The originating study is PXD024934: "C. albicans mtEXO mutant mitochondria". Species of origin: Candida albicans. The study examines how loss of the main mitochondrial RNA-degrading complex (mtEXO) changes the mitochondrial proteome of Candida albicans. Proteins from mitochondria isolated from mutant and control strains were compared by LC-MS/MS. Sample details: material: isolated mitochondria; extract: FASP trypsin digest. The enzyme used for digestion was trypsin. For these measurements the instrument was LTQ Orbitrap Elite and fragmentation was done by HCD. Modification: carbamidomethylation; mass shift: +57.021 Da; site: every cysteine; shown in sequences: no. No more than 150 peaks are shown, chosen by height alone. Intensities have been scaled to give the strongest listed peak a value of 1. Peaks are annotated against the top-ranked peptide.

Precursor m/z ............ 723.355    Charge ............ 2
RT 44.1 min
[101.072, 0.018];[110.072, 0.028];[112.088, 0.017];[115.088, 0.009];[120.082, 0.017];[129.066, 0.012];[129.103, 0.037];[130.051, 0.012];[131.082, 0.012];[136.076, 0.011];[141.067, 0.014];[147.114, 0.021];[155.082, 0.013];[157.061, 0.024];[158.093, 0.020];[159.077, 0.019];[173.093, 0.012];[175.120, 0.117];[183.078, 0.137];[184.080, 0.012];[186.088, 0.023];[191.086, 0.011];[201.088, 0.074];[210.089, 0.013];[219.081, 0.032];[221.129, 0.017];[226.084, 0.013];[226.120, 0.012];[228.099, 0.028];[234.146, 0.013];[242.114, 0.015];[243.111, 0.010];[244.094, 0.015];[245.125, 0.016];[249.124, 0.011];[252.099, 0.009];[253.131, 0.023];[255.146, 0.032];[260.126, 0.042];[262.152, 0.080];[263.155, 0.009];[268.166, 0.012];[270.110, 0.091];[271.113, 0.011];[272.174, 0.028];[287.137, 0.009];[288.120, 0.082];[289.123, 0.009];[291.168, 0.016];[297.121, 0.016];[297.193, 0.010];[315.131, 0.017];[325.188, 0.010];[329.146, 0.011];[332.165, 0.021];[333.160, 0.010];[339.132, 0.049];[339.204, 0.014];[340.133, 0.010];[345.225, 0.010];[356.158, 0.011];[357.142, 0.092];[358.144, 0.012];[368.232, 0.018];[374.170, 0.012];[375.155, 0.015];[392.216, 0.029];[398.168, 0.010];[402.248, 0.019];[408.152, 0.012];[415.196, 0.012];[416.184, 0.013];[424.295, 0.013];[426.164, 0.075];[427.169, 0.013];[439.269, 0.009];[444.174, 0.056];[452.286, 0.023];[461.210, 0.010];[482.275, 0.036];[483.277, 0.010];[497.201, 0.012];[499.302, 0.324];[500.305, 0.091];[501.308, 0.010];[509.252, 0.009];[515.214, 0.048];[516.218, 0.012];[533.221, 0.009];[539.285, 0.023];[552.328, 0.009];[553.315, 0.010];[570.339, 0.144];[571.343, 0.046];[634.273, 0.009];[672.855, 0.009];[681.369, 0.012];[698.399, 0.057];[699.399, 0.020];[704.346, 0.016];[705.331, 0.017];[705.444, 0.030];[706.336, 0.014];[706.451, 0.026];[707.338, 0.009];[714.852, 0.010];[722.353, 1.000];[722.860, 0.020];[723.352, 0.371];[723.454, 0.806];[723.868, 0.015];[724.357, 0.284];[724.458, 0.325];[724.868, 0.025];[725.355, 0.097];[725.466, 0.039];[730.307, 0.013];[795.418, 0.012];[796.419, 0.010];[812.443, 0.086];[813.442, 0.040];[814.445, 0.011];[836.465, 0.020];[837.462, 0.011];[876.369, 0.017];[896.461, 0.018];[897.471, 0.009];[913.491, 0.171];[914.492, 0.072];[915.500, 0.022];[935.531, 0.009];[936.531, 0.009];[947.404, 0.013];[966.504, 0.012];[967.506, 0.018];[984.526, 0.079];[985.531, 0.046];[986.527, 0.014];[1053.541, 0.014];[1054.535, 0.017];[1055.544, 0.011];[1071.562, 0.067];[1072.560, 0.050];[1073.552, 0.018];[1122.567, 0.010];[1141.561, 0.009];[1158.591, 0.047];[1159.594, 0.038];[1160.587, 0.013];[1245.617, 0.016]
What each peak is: 175.120 y1 | 345.225 y3 | 402.248 y4 | 499.302 y5 | 570.339 y6 | 698.399 y7 | 812.443 y8 | 913.491 y9 | 984.526 y10 | 1071.562 y11 | 1158.591 y12 | 1245.617 y13 | 130.051 b1 | 201.088 b2 | 288.120 b3 | 375.155 b4 | 533.221 b6 | 634.273 b7 | 876.369 b9 | 947.404 b10 | 158.093 y1-NH3 | 482.275 y5-NH3 | 553.315 y6-NH3 | 681.369 y7-NH3 | 795.418 y8-NH3 | 896.461 y9-NH3 | 967.506 y10-NH3 | 1053.541 y11-H2O | 1054.535 y11-NH3 | 1141.561 y12-NH3 | 183.078 b2-H2O | 270.110 b3-H2O | 357.142 b4-H2O | 444.174 b5-H2O | 515.214 b6-H2O | 730.307 b8-H2O | 173.093 a2 | 260.126 a3 | 723.352 parent 2+ | 131.082 int(AS-CO) | 141.067 int(AS-H2O) | 155.082 int(PG) | 159.077 int(AS) | 226.120 int(APG) | 243.111 int(NQ) | 287.137 int(ATN) | 325.188 int(PGGL) | 374.170 int(SATN) | 415.196 int(ATNQ) | 101.072 imm(Q) | 112.088 imm(R-NH3) | 184.080 b2-H2O iso1 | 271.113 b3-H2O iso1 | 289.123 b3 iso1 | 358.144 b4-H2O iso1 | 483.277 y5-NH3 iso1 | 500.305 y5 iso1 | 501.308 y5 iso2 | 516.218 b6-H2O iso1 | 571.343 y6 iso1 | 699.399 y7 iso1 | 796.419 y8-NH3 iso1 | 813.442 y8 iso1 | 814.445 y8 iso2 | 897.471 y9-NH3 iso1 | 914.492 y9 iso1 | 915.500 y9 iso2 | 985.531 y10 iso1 | 986.527 y10 iso2 | 1055.544 y11-NH3 iso1 | 1072.560 y11 iso1 | 1159.594 y12 iso1 | 1160.587 y12 iso2
Likeliest peptide: (ac)-SASSSATNQAPGGLR - 0.99
Mods: acetylation on the N-terminus | Molecular formula: C57H96N20O24 | Theoretical neutral mass: 1444.6906 Da | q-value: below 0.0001 | Observed mass: 1444.695 Da | Order not shown by the fragments: G13-L14